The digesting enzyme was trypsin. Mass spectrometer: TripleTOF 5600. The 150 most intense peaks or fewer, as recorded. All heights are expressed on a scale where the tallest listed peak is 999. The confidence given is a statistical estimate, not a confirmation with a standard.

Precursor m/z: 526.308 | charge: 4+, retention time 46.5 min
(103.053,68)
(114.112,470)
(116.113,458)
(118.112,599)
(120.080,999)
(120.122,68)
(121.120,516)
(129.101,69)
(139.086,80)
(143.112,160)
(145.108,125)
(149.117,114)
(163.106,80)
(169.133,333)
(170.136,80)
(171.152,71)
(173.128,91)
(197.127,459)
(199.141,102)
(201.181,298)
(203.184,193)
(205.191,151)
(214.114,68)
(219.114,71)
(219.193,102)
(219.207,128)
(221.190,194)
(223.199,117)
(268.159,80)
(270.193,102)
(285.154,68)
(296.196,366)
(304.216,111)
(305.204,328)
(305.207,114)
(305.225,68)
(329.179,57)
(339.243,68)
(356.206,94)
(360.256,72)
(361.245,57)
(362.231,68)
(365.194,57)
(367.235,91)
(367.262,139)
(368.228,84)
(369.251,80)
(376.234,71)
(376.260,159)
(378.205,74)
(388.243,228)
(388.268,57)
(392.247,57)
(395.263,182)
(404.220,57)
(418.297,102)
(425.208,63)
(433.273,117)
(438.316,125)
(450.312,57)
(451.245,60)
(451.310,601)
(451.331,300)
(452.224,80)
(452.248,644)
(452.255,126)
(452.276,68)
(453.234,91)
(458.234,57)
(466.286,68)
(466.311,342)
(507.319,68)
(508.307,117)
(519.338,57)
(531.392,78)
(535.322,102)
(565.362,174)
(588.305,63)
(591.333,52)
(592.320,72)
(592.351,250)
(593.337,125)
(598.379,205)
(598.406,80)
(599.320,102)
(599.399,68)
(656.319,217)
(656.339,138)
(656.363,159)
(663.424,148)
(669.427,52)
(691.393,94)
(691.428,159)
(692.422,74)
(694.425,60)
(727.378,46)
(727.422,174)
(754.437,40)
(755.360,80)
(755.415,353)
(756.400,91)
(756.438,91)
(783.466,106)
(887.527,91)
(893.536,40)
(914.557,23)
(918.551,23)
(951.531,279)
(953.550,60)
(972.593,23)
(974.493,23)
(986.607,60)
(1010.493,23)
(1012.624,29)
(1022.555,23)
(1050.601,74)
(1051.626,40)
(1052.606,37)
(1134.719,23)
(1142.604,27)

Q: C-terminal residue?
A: The residue is lysine (K).

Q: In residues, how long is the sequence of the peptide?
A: Its length is 14 residues.

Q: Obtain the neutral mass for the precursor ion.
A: 2101.203 Da, from (m/z − 1.00728) × 4.

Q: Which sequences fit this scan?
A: [iTRAQ8plex]-M[Oxidation]FGVPVVVAVNAFK[iTRAQ8plex]
ID confidence: high

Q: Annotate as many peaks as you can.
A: {"452.248": "b1", "451.310": "y1", "118.112": "reporter", "121.120": "reporter", "114.112": "reporter", "116.113": "reporter", "755.415": "b4", "951.531": "b6", "598.379": "y2", "656.339": "b3", "783.466": "y4", "535.322": "b2-CH4SO", "599.320": "b2", "887.527": "b6-CH4SO", "1050.601": "b7", "120.122": "reporter", "986.607": "b7-CH4SO", "669.427": "y3", "1051.626": "precursor^2"}